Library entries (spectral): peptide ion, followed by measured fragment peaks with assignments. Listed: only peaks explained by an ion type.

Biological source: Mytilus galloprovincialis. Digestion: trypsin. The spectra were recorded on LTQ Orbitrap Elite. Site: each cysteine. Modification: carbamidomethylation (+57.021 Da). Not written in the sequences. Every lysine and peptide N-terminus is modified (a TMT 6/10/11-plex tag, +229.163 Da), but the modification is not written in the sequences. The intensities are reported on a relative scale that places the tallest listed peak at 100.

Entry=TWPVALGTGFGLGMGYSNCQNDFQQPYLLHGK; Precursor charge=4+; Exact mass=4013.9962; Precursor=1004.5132
Mass	I	annotation
110.071	9	imm H
120.081	38	imm F
136.076	12	imm Y
230.171	30	cleaved tag
261.124	15	int PY
285.683	11	y3(2+)
331.219	19	b1
374.208	14	int PYL
433.299	60	y2
489.302	10	a2
517.300	51	b2
570.359	87	y3
614.348	8	b3
683.443	40	y4
685.424	13	a4
713.422	50	b4
756.459	15	a5
784.459	100	b5
796.526	23	y5
897.541	63	b6
954.557	36	b7
1055.609	14	b8
1056.647	54	y7
1112.626	20	b9
1259.702	15	b10
Assignment confidence: confident

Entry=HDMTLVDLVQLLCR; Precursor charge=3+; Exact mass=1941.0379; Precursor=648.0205
Mass	I	annotation
175.119	20	y1
213.159	18	int LV
228.134	19	int VQ
230.171	33	cleaved tag
241.632	17	b2(2+)
318.124	31	y2-17
348.670	23	b4-18(2+)
431.208	14	y3-17
448.233	36	y3
482.257	86	b2
561.315	33	y4
613.295	28	b3
689.374	52	y5
696.331	41	b4-18
714.342	100	b4
827.426	34	b5
901.532	16	y7
1016.555	24	y8
1041.520	57	b7
Assignment confidence: confident